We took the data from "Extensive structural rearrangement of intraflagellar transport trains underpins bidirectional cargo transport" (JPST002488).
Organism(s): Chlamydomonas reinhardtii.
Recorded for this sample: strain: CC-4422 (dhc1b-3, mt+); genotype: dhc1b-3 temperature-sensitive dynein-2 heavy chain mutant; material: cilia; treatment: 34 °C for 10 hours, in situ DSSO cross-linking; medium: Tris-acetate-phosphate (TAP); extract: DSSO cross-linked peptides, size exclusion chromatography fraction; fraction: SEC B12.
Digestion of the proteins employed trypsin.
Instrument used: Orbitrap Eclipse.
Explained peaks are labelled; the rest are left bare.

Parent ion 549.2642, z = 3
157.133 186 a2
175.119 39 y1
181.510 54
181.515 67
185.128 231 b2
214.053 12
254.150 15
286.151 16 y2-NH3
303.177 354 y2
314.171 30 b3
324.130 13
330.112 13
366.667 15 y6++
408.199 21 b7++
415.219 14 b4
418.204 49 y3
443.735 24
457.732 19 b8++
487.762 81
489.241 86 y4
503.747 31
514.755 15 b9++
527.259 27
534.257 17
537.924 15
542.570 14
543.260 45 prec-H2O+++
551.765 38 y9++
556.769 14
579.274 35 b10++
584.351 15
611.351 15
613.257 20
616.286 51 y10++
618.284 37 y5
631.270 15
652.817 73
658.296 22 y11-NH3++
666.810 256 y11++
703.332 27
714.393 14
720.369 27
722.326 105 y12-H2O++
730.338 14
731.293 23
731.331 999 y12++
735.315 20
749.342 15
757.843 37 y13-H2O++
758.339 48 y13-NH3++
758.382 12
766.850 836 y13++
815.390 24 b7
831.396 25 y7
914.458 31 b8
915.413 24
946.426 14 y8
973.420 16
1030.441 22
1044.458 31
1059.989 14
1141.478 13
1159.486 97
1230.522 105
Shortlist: {"IAETERDVNEADQR": "99%"}
Modifications: none | Formula: C65H108N22O28 | Mass error: +0.3 ppm | Explained intensity: 78%